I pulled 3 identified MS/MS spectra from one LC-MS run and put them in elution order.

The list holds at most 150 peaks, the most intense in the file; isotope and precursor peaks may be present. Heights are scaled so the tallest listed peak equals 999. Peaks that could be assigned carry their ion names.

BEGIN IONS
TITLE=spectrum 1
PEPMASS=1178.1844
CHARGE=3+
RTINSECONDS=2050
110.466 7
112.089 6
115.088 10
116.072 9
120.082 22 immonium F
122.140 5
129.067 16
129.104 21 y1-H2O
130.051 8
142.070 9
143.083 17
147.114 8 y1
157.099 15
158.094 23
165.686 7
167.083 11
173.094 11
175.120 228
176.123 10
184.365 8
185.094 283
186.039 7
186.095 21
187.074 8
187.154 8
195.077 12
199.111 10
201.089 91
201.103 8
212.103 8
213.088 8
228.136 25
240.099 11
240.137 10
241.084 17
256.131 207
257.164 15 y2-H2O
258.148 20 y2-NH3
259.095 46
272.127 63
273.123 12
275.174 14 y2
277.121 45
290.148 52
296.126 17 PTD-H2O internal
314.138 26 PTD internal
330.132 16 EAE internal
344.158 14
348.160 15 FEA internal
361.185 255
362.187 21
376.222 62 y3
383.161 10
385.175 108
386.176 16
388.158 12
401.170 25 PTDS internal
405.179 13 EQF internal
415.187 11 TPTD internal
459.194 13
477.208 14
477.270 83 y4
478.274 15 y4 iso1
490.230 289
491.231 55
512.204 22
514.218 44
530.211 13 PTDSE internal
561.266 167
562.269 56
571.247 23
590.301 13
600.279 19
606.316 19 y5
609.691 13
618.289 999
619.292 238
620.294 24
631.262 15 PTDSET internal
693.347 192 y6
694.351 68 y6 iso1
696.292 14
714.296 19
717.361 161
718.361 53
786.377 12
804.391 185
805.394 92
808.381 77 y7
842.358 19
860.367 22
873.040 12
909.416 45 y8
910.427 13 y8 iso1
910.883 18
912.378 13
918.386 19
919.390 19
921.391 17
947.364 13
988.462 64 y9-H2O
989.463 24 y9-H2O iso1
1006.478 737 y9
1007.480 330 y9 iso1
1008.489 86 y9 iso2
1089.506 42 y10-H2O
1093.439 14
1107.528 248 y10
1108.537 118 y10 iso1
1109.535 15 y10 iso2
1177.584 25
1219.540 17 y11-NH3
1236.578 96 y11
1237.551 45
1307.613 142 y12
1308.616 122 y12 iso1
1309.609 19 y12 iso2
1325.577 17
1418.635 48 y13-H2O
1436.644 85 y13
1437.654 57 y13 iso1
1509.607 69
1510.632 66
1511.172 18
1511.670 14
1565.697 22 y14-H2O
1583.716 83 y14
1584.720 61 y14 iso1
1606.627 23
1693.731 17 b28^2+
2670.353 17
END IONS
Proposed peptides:
1) KYQEQHSVMC(+57.02)KIC(+57.02)EQFEAETPTDSETTQK, 90%
Calculated mass: 3531.5592 Da | Protein's organism: Homo sapiens

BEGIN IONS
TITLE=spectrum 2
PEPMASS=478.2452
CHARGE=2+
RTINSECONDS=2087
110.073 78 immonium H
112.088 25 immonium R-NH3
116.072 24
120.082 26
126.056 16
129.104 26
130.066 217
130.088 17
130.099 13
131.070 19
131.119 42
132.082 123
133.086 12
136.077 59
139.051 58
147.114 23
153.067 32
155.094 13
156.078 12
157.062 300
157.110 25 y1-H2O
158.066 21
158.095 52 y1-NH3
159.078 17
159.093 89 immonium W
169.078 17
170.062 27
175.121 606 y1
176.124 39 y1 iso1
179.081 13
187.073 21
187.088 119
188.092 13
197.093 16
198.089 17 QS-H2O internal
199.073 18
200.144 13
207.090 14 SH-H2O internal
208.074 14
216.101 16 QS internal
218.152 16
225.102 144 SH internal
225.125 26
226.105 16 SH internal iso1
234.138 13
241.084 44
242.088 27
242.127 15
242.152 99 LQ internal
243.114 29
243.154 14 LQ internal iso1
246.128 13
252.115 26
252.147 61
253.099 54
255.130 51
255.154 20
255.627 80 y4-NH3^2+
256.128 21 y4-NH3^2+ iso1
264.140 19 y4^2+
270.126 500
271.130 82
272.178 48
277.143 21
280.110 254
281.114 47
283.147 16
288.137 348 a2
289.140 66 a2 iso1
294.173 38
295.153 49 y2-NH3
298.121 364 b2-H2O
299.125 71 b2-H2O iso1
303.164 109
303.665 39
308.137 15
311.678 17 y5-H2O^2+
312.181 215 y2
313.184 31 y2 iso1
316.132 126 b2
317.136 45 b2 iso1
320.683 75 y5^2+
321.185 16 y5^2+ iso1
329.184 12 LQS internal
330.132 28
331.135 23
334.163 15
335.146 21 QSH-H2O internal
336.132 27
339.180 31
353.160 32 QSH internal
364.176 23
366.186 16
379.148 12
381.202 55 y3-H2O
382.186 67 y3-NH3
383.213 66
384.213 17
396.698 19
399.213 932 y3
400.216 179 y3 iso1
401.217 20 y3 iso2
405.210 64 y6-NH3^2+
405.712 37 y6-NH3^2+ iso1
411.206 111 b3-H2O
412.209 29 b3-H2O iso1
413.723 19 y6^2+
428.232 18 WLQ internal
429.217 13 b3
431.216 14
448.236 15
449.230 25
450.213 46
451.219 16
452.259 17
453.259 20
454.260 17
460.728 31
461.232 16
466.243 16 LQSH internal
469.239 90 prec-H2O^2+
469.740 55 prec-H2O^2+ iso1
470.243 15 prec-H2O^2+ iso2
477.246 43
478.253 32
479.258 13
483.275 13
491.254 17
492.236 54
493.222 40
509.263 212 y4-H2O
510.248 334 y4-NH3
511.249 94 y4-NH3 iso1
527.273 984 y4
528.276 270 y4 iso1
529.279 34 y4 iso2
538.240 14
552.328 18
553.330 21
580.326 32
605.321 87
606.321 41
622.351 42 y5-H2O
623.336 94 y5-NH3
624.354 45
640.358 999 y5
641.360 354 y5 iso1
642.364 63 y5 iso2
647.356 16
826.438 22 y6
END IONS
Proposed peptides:
1) EWLQSHR, 99%
Calculated mass: 954.4672 Da | Protein's organism: Homo sapiens

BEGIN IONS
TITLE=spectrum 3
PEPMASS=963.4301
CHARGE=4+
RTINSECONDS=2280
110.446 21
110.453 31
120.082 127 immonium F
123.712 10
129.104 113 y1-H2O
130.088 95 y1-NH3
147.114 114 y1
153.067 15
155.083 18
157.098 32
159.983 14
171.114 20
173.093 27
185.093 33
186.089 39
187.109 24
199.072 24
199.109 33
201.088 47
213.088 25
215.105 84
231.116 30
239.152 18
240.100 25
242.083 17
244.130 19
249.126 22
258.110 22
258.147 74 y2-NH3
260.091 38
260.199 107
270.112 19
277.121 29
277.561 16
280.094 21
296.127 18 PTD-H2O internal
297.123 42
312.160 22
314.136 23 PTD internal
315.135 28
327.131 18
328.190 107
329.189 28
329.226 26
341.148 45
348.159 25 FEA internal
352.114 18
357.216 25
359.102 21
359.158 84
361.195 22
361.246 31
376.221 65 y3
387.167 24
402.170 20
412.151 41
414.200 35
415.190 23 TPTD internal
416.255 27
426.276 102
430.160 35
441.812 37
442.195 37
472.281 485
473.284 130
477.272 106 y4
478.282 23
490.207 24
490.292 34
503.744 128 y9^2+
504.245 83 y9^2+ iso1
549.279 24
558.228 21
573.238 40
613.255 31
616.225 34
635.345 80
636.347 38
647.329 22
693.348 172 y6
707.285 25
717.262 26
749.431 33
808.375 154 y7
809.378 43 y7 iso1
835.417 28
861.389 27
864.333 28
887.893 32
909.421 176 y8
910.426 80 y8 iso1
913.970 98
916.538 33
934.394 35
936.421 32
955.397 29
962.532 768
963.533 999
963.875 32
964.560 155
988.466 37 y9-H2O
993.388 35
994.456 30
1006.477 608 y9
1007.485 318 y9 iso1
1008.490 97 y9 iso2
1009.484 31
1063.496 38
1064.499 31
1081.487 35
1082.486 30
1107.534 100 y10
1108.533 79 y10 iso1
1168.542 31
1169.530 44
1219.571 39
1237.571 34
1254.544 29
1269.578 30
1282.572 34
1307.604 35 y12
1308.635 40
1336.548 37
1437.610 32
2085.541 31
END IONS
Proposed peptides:
1) (+42.01)-FEKYQEQHSVMC(+57.02)KIC(+57.02)EQFEAETPTDSETTQK, 90%
Calculated mass: 3849.6808 Da | Protein's organism: Homo sapiens

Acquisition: Species: Homo sapiens. Peptides were fragmented with HCD.